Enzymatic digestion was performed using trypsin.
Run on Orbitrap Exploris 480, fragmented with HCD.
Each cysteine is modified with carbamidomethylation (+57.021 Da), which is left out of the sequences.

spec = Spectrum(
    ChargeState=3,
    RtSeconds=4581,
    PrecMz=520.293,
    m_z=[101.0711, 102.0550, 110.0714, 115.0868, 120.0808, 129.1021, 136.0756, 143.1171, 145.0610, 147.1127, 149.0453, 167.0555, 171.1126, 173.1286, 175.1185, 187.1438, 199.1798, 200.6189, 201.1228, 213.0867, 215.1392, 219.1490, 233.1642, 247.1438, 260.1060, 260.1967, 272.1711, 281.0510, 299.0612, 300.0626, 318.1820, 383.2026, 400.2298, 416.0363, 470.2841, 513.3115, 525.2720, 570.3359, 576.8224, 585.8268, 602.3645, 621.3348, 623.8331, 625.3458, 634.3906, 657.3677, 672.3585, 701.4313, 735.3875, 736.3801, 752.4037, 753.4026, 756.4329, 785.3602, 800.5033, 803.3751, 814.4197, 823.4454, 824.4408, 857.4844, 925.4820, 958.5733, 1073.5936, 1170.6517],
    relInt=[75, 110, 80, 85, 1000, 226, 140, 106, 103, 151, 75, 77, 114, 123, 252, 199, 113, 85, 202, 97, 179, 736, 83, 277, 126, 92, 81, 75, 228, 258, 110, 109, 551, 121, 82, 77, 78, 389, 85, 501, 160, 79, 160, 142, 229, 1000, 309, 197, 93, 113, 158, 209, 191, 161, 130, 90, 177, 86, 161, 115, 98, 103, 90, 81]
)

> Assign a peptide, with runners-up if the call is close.
FVAAPDGTVVADLKR (prob. 99%)

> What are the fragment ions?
[(120.08, "immonium F"), (219.15, "a2"), (585.83, "y11++"), (247.14, "b2"), (175.12, "y1"), (701.43, "y6"), (602.36, "y5"), (800.50, "y7"), (318.18, "b3"), (958.57, "y9"), (1073.59, "y10"), (576.82, "y11-H2O++"), (1170.65, "y11"), (513.31, "y4-H2O")]

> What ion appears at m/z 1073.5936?
mz=1073.5936; ion=y10; description=the last 10 residues (DGTVVADLKR), charge 1+

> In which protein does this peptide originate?
YlxR domain-containing protein (RL0126, Q1MN38, Rhizobium johnstonii), residues 41 to 55; number of other genes with the same peptide: 11.

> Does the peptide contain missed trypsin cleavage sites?
1, after K14.

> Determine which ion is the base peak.
Identity of m/z 120.0808: immonium F - the immonium ion of phenylalanine.